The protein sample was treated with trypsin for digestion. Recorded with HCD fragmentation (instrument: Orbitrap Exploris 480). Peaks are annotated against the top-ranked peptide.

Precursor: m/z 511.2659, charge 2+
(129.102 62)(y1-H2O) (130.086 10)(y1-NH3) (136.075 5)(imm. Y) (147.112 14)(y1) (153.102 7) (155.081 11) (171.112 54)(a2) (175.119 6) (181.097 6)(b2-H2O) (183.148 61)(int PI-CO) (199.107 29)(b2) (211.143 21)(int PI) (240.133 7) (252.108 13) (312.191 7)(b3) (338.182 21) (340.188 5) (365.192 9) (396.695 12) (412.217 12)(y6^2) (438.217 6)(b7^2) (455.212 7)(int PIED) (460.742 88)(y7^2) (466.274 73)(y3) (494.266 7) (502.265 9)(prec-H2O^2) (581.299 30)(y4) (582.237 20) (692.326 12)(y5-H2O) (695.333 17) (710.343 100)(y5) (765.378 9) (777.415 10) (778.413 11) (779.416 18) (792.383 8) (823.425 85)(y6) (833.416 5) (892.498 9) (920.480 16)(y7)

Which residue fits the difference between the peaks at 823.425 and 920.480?
The gap comes to 97.055. The residue that fits is proline (P), residue mass 97.053.

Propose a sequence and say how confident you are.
{"TPIEDYRK": 0.99}

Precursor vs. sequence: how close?
The calculated m/z is 511.2693, so the error is -6.6 ppm.

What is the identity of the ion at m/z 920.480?
m/z 920.480 = y7; the last 7 residues (PIEDYRK), charge 1+.

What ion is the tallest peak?
m/z 710.343 represents y5, namely the last 5 residues (EDYRK), charge 1+.